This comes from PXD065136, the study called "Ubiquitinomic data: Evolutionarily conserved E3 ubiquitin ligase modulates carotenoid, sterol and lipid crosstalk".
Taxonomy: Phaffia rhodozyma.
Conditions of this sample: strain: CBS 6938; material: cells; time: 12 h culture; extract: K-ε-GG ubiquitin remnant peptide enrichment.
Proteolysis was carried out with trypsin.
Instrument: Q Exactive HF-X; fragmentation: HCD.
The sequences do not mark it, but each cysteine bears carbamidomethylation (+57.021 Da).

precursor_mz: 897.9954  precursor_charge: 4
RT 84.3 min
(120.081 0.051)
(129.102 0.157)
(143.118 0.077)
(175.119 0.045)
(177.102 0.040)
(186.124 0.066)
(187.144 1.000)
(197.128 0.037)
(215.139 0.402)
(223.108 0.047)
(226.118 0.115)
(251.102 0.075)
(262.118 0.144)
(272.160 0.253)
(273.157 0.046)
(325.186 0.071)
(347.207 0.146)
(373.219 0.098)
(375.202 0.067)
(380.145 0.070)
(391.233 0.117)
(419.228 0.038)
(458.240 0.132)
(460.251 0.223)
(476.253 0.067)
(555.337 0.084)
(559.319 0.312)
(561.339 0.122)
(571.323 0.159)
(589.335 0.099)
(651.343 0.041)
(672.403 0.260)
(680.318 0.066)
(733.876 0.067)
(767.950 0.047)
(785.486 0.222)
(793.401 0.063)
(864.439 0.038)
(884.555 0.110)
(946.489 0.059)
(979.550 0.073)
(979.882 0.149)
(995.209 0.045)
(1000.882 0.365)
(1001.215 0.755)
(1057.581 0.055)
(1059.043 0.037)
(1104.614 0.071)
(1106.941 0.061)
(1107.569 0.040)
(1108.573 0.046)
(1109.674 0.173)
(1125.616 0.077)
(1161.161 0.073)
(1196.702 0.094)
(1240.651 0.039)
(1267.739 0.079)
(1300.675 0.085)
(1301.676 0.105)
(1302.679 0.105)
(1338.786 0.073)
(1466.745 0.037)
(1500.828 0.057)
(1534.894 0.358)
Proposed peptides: {"TLGFGIPAM[Oxidation]QHVIATAASSGKPVAASPQVLIVSPTR": "very high"}
Formula: C160H266N44O47S; Calculated monoisotopic mass: 3587.9498 Da; Taxon: Phaffia rhodozyma; Neutral mass: 3587.952 Da; Order taken from the database: T1-L2, P7-V12, A14-K21, P22-A24, P27-Q28, P34-T35
Fragment assignments: Imm-F 120.081, y1 175.119, int GK 186.124, a2 187.144, b2-H2O 197.128, b2 215.139, int PQ 226.118, int GFG 262.118, b3 272.160, int SGK 273.157, int PQV 325.186, y3 373.219, int LGFG 375.202, a4 391.233, b4 419.228, b5-H2O 458.240, y4 460.251, b5 476.253, y10^2+ 555.337, y5 559.319, a6 561.339, b6-H2O 571.323, b6 589.335, y6 672.403, int PAM[Oxidation]QHV 680.318, y15^2+ 767.950, y7 785.486, y8 884.555, y30^3+ 1000.882, y30^3+ isotope 1001.215, y32^3+ 1057.581, y23^2+ 1104.614, y10 1109.674, y34^3+ 1125.616, y24^2+ 1161.161, y11 1196.702, b26^2+ 1240.651, y12 1267.739, y30^2+ 1500.828, y15 1534.894